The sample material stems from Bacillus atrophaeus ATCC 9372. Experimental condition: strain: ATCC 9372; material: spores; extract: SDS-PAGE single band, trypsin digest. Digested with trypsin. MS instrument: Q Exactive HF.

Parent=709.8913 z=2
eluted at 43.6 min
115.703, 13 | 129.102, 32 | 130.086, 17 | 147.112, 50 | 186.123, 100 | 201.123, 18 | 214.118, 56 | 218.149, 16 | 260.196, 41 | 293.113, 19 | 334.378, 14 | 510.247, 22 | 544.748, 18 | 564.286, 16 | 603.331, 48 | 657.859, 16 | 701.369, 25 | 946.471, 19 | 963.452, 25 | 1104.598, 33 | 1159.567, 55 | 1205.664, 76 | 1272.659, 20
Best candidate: NVTGGYTRNPVLK
Est. probability: 90%
Chemical formula: C62H103N19O19 | Precursor mass error: +0.2 ppm | Share of listed intensity explained: 80% | Observed mass: 1417.768 Da | Order not fixed by the main ion series: N1-V2, G4-N9, P10-V11
Peak annotations: 129.102 -> y1-H2O, 130.086 -> y1-NH3, 147.112 -> y1, 186.123 -> a2, 201.123 -> int. VT, 214.118 -> b2, 260.196 -> y2, 603.331 -> y11²⁺, 701.369 -> parent-NH3²⁺, 963.452 -> b9, 1104.598 -> y10, 1159.567 -> b11, 1205.664 -> y11, 1272.659 -> b12